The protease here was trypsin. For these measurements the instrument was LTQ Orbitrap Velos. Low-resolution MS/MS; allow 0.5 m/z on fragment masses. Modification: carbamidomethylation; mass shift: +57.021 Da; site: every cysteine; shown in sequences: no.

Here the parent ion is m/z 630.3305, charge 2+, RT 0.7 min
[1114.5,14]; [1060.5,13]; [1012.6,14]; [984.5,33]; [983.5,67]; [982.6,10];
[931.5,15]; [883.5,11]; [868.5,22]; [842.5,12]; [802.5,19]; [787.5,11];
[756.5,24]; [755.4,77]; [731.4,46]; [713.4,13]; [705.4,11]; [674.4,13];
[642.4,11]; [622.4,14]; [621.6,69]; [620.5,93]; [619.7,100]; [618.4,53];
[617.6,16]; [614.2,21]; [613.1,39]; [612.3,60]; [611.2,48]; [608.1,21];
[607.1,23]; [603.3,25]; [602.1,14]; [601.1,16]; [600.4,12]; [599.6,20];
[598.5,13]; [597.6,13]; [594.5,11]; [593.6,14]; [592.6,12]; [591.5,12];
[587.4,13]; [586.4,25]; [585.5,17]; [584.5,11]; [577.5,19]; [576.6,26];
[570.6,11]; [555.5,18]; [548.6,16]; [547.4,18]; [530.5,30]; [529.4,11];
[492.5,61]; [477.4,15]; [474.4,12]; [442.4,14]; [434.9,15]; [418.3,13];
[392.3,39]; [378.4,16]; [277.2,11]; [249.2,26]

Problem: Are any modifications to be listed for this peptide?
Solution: No modification to report.

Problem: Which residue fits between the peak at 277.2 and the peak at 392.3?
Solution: Observed 115.1, residue mass 115.0, matched to aspartate (D).

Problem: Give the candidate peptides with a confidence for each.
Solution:
- YIDIHAEGITK 99%

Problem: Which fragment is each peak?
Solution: y4 = 418.3, y5 = 547.4, y6 = 618.4, y7 = 755.4, y7++ = 378.4, y8 = 868.5, y8++ = 434.9, y9 = 983.5, y9++ = 492.5, b2 = 277.2, b3 = 392.3, b5 = 642.4, b6 = 713.4, b7 = 842.5, b9 = 1012.6, a2 = 249.2, a4 = 477.4, y7 13C = 756.5, y9 13C = 984.5

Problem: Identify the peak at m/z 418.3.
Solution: Assignment for m/z 418.3: y4, i.e. the last 4 residues (GITK), charge 1+.

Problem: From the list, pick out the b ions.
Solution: b2, b3, b5, b6, b7 and b9.

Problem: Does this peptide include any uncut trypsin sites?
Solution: Zero missed sites.

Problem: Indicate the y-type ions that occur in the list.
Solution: y4, y5, y6, y7, y8 and y9.